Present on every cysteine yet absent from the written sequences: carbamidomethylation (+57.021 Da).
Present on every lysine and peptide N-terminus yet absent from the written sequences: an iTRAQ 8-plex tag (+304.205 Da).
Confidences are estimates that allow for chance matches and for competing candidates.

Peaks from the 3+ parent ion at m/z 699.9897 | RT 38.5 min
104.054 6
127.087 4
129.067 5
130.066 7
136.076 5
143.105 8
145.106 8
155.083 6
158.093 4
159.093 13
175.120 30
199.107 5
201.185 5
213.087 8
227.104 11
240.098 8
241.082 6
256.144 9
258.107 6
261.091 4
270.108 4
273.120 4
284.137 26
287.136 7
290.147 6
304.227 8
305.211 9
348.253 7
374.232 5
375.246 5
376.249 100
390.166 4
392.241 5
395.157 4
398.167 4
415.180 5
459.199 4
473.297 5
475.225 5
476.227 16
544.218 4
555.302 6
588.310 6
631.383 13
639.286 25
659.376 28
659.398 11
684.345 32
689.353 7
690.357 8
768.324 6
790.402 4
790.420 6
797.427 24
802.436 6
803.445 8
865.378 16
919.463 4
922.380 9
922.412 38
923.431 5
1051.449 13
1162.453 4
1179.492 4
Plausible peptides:
1. APWMEQEGPEYWDR (prob. 99%)
Modified residues: only the fixed ones; Elemental formula: C88[13C]7H132N23[15N]O28S; Calculated monoisotopic mass: 2096.9569 Da; Precursor mass error: -4.6 ppm; Explained intensity: 67%; Bonds covered: 13 of 13; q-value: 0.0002; Neutral mass: 2096.947 Da; Order not shown by the fragments: none
Ion assignments: y1 at 175.12; y2 at 290.15; y3 at 476.23; y4 at 639.29; y5 at 768.32; y6 at 865.38; y7 at 922.41; y8 at 1051.45; y9 at 1179.49; b1 at 376.25; b2 at 473.30; b3 at 659.38; b4 at 790.42; b5 at 919.46; y1-NH3 at 158.09; y2-NH3 at 273.12; y3-NH3 at 459.20; a1 at 348.25; a3 at 631.38; int GP-CO at 127.09; int GP at 155.08; int PE-CO at 199.11; int PE at 227.10; int EQ-H2O at 240.10; int PW-CO at 256.14; int EQ at 258.11; int ME at 261.09; int PW at 284.14; int PEY at 390.17; int PWM at 415.18; int PWME at 544.22; Imm-M at 104.05; Imm-Y at 136.08; Imm-W at 159.09; tag ion at 305.21

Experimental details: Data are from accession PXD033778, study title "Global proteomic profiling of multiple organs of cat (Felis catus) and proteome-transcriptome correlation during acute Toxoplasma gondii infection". Organism of origin: Felis catus. Sample details: time: 7 days post-infection. The digesting enzyme was trypsin. Instrument | TripleTOF 5600.